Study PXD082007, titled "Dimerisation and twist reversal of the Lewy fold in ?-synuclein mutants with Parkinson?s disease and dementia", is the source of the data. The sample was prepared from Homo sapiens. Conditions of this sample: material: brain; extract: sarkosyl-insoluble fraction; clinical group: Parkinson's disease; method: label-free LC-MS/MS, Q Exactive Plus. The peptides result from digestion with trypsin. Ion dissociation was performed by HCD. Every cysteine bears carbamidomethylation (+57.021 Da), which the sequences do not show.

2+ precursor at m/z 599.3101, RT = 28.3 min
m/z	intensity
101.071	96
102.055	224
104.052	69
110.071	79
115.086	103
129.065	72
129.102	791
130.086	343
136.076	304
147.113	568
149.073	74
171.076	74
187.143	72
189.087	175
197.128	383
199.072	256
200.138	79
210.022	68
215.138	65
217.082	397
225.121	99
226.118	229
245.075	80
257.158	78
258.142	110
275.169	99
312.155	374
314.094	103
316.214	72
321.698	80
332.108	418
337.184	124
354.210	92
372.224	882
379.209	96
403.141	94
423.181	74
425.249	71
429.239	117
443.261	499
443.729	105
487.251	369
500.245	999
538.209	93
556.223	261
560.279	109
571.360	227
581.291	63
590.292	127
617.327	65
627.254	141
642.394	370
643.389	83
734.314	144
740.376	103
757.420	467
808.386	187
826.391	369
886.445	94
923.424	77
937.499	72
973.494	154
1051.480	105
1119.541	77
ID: [-17.0265]-QISEDAKAPQK, 99%
Calculated mass: 1196.6037 Da | Precursor error: +1.6 ppm | Explained intensity: 72% | Cleavages seen: 9 of 10 | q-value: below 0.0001 | Protein match: Rap guanine nucleotide exchange factor 4 (RAPGEF4, Q8WZA2) | Organism: Homo sapiens | Measured neutral mass: 1196.606 Da
Ion assignments: 101.071 = imm Q; 102.055 = imm E; 129.102 = y1-H2O; 130.086 = y1-NH3; 147.113 = y1; 189.087 = int SE-CO; 197.128 = a2; 199.072 = int SE-H2O; 200.138 = int AK; 217.082 = int SE; 225.121 = b2; 226.118 = int PQ; 245.075 = int ED; 257.158 = y2-H2O; 258.142 = y2-NH3; 275.169 = y2; 312.155 = b3; 321.698 = y6++; 332.108 = int SED; 354.210 = y3-H2O; 372.224 = y3; 379.209 = y7++; 423.181 = b4-H2O; 425.249 = y4-H2O; 443.261 = y4; 443.729 = y8++; 487.251 = y9++; 538.209 = b5-H2O; 556.223 = b5; 571.360 = y5; 627.254 = b6; 642.394 = y6; 757.420 = y7; 808.386 = b8-H2O; 826.391 = b8; 973.494 = y9